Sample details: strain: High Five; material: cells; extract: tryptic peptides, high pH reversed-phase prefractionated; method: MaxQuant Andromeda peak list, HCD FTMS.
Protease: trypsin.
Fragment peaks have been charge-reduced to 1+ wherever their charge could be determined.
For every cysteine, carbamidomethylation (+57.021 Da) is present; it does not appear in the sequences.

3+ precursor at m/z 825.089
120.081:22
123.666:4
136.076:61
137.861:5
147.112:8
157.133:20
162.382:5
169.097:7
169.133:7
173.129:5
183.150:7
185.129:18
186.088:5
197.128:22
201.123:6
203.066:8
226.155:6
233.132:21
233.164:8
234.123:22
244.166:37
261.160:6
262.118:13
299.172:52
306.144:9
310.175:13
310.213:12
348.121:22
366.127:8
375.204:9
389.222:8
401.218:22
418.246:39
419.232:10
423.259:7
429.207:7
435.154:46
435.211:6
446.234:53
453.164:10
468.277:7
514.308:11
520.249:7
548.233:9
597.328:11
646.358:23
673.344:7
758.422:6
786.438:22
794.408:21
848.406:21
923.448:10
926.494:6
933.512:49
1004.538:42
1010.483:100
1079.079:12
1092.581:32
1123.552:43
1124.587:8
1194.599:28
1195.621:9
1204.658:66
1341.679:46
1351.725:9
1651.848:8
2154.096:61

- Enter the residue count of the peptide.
  It has 22 residues.

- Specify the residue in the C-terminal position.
  Residue: lysine (K).

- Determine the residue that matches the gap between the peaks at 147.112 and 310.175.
  Spacing 163.063 -> tyrosine (Y), residue mass 163.063.

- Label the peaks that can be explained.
  y1 +K	147.11
y2 +Y	310.18
y3 +L	423.26
y6 +NQE	794.41
y7 +E	923.45
y8 +S	1010.48
y9 +L	1123.55
y10 +A	1194.60
y11 +F	1341.68
b2 +DS	203.07
b3 +Y	366.13
b4 +S	453.16
b3-H2O	348.12
b4-H2O	435.15
b5-H2O	548.23
int. PVL	310.21
imm F	120.08
imm Y	136.08

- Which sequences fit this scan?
  DSYSIVSAPVLFALSENQELYK
Conf.: very strong

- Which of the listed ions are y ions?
  y1, y2, y3, y6, y7, y8, y9, y10 and y11.